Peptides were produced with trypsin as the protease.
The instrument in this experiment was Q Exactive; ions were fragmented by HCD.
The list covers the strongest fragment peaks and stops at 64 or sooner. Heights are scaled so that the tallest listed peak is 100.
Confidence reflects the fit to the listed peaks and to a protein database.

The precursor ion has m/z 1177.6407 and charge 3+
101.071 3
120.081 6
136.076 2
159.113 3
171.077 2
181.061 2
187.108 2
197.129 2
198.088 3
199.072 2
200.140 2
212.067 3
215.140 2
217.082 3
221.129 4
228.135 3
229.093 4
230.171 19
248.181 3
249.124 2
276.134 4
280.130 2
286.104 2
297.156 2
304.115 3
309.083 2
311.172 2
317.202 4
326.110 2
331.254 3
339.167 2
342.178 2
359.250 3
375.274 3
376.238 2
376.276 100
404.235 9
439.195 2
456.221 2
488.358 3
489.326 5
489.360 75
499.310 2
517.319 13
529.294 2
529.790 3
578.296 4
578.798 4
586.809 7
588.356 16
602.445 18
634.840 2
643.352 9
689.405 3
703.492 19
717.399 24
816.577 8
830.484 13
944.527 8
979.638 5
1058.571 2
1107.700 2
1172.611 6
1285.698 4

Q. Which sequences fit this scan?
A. [+229.1629]-SSIAELNNNIQSVSDTSSVTFQYLTLLK[+229.1629]
Confidence in the match: 0.99

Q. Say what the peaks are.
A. 101.071 -> Q immonium, 120.081 -> F immonium, 136.076 -> Y immonium, 159.113 -> SV-CO internal, 187.108 -> SV internal, 197.129 -> LT-H2O internal, 199.072 -> DT-H2O internal, 200.140 -> LN-CO internal, 215.140 -> LT internal, 217.082 -> DT internal, 221.129 -> TF-CO internal, 228.135 -> LN internal, 229.093 -> NN internal, 230.171 -> intact tag, 249.124 -> TF internal, 276.134 -> FQ internal, 286.104 -> SDT-H2O internal, 304.115 -> SDT internal, 317.202 -> b1, 342.178 -> LNN internal, 359.250 -> y1-NH3, 376.238 -> a2, 376.276 -> y1, 404.235 -> b2, 439.195 -> FQY internal, 456.221 -> LNNN internal, 489.326 -> a3, 489.360 -> y2, 499.310 -> b3-H2O, 517.319 -> b3, 588.356 -> b4, 602.445 -> y3, 689.405 -> a5, 703.492 -> y4, 717.399 -> b5, 816.577 -> y5, 830.484 -> b6, 944.527 -> b7, 979.638 -> y6, 1058.571 -> b8, 1107.700 -> y7, 1172.611 -> b9, 1285.698 -> b10

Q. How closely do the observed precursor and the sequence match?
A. The calculated m/z is 1177.6380, so the error is +2.3 ppm.

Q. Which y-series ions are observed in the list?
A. y1, y2, y3, y4, y5, y6 and y7.

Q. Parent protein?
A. Fibrinogen beta chain (Fgb, Q8K0E8), residues 115 to 142.

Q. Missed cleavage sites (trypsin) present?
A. It has none.